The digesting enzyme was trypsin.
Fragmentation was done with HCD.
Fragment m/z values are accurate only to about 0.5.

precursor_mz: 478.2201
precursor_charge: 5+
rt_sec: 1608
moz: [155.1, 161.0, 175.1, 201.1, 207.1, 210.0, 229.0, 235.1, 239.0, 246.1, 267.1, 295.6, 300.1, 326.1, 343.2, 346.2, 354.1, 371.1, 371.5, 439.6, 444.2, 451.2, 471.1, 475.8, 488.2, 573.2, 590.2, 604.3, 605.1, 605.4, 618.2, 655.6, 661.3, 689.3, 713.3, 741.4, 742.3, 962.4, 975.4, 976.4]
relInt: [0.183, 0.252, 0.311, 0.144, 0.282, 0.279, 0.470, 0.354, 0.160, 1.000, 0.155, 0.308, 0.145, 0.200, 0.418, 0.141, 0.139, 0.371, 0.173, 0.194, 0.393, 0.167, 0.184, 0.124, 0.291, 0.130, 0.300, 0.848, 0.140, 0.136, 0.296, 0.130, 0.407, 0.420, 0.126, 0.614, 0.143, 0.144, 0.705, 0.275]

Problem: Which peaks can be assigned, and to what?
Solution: 175.1 y1, 246.1 y2 or a2, 295.6 b4++, 326.1 y3-NH3, 343.2 y3, 371.1 y6++, 439.6 y7++, 444.2 y4, 475.8 y12+++, 488.2 y8++, 573.2 b4-NH3, 590.2 b4, 604.3 y5, 713.3 y12++, 741.4 y6, 742.3 y6 isotope, 962.4 b8, 975.4 y8, 976.4 y8 isotope

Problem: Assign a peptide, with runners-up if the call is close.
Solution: C(cam)IC(cam)RPGFAPSHEPHHC(cam)TPAR - confident

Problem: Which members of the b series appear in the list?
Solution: b4 and b8.

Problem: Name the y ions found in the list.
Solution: y1, y3, y4, y5, y6, y7, y8 and y12.

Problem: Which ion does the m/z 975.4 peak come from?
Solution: Peak at m/z 975.4, assigned y8: the last 8 residues (PHHCTPAR), charge 1+.